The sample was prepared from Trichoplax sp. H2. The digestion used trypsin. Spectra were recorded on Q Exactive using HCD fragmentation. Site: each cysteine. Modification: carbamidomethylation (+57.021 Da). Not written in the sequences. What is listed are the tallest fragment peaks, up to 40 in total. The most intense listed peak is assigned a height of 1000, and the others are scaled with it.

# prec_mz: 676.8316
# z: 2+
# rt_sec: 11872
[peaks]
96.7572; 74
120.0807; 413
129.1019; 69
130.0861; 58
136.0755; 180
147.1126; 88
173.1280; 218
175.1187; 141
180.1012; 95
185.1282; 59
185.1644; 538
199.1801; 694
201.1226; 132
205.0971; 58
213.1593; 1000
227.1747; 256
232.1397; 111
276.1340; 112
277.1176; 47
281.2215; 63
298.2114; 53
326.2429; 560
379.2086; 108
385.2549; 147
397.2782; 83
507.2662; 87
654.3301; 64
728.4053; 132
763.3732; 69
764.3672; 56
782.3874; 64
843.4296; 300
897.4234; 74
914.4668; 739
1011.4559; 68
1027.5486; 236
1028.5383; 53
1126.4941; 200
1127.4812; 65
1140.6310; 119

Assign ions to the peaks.
mz,ion
175.1187,y1
232.1397,y2
379.2086,y3
507.2662,y4
654.3301,y5
782.3874,y6
897.4234,y7
1011.4559,y8
1126.4941,y9
227.1747,b2
199.1801,a2
120.0807,F immonium

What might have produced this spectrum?
LLDNDQFQFGR 0.99

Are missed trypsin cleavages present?
Zero.

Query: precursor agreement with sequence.
By calculation the m/z is 676.8333, which means an error of -2.5 ppm.